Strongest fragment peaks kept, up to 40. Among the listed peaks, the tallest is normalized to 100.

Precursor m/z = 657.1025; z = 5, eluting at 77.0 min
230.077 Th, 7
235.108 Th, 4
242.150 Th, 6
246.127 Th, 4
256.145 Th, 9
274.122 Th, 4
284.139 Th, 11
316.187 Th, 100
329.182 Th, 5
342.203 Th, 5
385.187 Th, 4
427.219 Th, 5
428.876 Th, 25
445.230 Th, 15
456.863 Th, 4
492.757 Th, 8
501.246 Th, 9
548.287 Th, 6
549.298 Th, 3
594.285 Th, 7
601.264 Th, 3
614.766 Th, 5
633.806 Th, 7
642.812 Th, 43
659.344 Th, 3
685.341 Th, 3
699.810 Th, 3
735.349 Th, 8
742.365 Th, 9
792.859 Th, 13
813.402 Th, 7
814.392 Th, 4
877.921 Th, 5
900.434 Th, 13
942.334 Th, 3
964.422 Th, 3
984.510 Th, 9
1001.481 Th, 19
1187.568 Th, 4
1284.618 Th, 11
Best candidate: DATGNC[+57.0215]HADKAC[+57.0215]IIGLDGGAPWTSAGHAC[+57.0215]AVK
Chance of being right: 0.90
Also possible: nothing close
Modifications: carbamidomethylation on C6, carbamidomethylation on C12 and carbamidomethylation on C29; Calculated mass: 3280.4812 Da; Precursor error: -1.5 ppm; Bond coverage: 12 of 31; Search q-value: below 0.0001; Precursor neutral mass: 3280.476 Da; Residues the ladder does not order: D1-D9, K10-I14, L16-D17, G18-A20, A28-K32
Explained peaks: 548.287: y5, 685.341: y6, 742.365: y7, 813.402: y8, 900.434: y9, 1001.481: y10, 501.246: y10(2+), 1187.568: y11, 594.285: y11(2+), 1284.618: y12, 642.812: y12(2+), 428.876: y12(3+), 735.349: y15(2+), 877.921: y18(2+), 942.334: b9, 792.859: b15(2+), 633.806: y12-18(2+), 230.077: int DGG, 246.127: int C[+57.0215]I-28, 256.145: int PW-28, 274.122: int C[+57.0215]I, 284.139: int PW, 385.187: int PWT

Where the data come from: The biological source of the sample is Nematostella vectensis. The enzyme used for digestion was trypsin. Data were collected with HCD fragmentation on Q Exactive.